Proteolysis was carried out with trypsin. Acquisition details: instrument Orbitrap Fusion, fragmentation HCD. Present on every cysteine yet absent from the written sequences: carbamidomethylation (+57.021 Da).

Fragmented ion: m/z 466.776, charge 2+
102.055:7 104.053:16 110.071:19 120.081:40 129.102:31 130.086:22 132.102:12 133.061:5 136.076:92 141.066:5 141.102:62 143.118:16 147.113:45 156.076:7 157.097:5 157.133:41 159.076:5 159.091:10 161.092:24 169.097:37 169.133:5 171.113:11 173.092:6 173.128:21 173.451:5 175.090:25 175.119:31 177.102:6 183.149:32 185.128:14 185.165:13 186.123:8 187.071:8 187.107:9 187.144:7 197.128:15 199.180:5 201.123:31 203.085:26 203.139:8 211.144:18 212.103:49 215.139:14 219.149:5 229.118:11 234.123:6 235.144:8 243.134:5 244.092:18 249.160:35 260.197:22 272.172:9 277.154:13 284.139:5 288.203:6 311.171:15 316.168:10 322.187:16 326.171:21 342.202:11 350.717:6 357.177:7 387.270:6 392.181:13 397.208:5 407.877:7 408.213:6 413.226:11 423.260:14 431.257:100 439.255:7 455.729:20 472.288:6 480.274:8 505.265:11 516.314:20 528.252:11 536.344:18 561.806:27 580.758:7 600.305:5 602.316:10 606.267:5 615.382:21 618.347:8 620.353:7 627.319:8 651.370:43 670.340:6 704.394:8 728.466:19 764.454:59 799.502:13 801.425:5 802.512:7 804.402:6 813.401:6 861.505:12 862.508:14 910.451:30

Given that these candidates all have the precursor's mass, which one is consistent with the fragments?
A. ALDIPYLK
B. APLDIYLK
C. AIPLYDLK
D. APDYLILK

Candidate B.

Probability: 99%
Matched peaks:
mz,ion
431.257,y7^2+
136.076,immonium Y
141.102,a2
764.454,y6
147.113,y1
651.370,y5
169.097,b2
129.102,y1-H2O
130.086,y1-NH3
260.197,y2
326.171,internal-PLD
536.344,y4
423.260,y3
392.181,internal-DIY
861.505,y7
505.265,internal-LDIY
342.202,internal-LDI
602.316,internal-PLDIY
439.255,internal-PLDI
397.208,b4